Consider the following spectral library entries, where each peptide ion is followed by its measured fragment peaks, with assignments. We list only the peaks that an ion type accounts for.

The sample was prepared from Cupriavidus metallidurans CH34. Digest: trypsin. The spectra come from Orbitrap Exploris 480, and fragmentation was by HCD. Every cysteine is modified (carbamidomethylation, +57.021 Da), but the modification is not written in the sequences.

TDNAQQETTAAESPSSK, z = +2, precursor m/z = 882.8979
418.229   100 (y4)
505.261   76 (y5)
978.474   52 (y10)
1107.514   52 (y11)
331.124   48 (b3)
402.161   47 (b4)
1235.573   44 (y12)
705.339   42 (y7)
776.379   37 (y8)
877.425   35 (y9)
217.081   31 (b2)
1218.547   29 (y12-NH3)
634.303   26 (y6)
513.194   21 (b5-NH3)
1346.612   18 (y13-NH3)
1363.628   16 (y13)
186.087   16 (internal NA)
234.144   15 (y2)
530.218   14 (b5)
374.167   13 (a4)
400.222   12 (y4-H2O)
314.146   12 (internal NAQ)
1089.507   11 (y11-H2O)
230.077   11 (internal DN)
321.177   10 (y3)
384.151   10 (b4-H2O)
1217.569   10 (y12-H2O)
313.113   10 (b3-H2O)
487.253   10 (y5-H2O)
1434.668   9 (y14)
240.097   9 (internal QE-H2O)
641.247   9 (b6-NH3)
189.087   9 (a2)
673.311   8 (y13-H2O 2+)
158.092   7 (internal NA-CO)
960.462   7 (y10-H2O)
257.124   7 (internal QQ)
200.103   7 (internal AQ)
301.114   7 (internal DNA)
658.279   6 (b6)
770.298   6 (b7-NH3)
341.145   5 (internal QET-H2O)
512.206   5 (b5-H2O)
616.292   5 (y6-H2O)
185.092   5 (internal SP)
258.109   5 (internal QE)
640.269   5 (b6-H2O)
359.155   5 (internal QET)
272.124   5 (internal AAE)
Chance of being right: 99%

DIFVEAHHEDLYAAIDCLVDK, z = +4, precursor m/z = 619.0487
201.123   100 (a2)
597.263   30 (b10 2+)
229.118   30 (b2)
749.344   29 (y6)
653.804   26 (b11 2+)
735.342   14 (b12 2+)
262.140   12 (y2)
361.207   11 (y3)
770.858   10 (b13 2+)
862.428   9 (y7)
933.461   9 (y8)
460.182   9 (internal AIDC)
376.185   9 (b3)
Chance of being right: 99%